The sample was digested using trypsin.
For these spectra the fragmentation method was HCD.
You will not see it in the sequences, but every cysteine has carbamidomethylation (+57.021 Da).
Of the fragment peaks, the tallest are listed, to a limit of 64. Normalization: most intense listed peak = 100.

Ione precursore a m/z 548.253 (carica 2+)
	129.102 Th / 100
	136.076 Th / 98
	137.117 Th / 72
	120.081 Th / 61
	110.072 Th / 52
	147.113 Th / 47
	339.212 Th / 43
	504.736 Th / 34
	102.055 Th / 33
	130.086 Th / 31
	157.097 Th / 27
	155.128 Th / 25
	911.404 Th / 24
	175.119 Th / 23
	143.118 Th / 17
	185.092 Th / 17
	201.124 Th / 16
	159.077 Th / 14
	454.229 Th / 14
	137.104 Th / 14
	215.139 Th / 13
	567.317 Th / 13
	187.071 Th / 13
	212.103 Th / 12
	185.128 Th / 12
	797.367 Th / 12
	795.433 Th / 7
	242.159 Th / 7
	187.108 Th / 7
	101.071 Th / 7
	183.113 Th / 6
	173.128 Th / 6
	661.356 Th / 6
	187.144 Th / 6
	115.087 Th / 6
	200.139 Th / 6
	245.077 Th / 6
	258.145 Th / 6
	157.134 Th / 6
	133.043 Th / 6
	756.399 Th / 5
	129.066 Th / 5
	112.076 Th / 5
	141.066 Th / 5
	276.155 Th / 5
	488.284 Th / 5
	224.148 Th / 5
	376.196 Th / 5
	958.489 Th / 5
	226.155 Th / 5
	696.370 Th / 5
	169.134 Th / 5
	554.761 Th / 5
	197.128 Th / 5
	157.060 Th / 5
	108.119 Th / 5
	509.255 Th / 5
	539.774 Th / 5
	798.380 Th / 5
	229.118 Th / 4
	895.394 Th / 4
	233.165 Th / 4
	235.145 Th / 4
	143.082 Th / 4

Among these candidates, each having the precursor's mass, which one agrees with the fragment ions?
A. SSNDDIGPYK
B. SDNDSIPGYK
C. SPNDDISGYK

Answer: C
Matched ions (b and y): 2 for A, 2 for B and 7 for C.

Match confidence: 99%
Matched peaks: 129.102 (y1-H2O) | 130.086 (y1-NH3) | 136.076 (Y immonium) | 147.113 (y1) | 157.097 (a2) | 185.092 (b2) | 258.145 (ISG internal) | 454.229 (y4) | 504.736 (y9^2) | 567.317 (y5) | 797.367 (y7) | 911.404 (y8)